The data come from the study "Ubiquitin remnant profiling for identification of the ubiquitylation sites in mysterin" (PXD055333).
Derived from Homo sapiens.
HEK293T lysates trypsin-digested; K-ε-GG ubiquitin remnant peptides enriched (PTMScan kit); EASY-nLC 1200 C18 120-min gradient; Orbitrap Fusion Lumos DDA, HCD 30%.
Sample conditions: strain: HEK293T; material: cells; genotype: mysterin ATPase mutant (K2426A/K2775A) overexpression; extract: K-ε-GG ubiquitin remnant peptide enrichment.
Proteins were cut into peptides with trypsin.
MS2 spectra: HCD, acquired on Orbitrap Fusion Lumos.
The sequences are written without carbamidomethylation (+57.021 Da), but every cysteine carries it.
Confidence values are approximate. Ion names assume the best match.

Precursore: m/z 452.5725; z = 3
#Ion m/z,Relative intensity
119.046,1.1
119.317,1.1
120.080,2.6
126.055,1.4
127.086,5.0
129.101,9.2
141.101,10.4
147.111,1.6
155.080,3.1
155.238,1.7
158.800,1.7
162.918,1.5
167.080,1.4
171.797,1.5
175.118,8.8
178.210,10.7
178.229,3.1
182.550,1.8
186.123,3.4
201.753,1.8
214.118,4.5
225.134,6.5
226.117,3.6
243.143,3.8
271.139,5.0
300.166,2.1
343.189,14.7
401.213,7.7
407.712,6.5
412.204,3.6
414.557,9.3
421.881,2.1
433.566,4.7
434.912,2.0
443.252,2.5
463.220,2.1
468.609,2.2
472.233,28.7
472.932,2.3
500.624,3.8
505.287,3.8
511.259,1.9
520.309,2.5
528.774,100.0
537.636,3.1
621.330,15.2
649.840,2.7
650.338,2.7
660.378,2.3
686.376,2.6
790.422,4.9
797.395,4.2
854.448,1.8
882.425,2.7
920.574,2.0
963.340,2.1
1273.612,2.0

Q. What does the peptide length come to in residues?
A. Its length is 10 residues.

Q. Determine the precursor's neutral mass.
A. The m/z less the proton mass (1.00728), all multiplied by 3, is 1354.696 Da.

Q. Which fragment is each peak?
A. 175.12 y(1) | 300.17 b(2) | 343.19 y(5)^2 | 401.21 y(3) | 407.71 y(6)^2 | 433.57 y(9)^3 | 463.22 y(7)-H2O^2 | 472.23 y(7)^2 | 511.26 int EQRP | 528.77 y(8)^2 | 649.84 y(9)^2 | 650.34 y(9)^2+i | 797.40 y(6)-NH3

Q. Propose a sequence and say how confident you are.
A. GK[GG]LEEQRPER (0.99)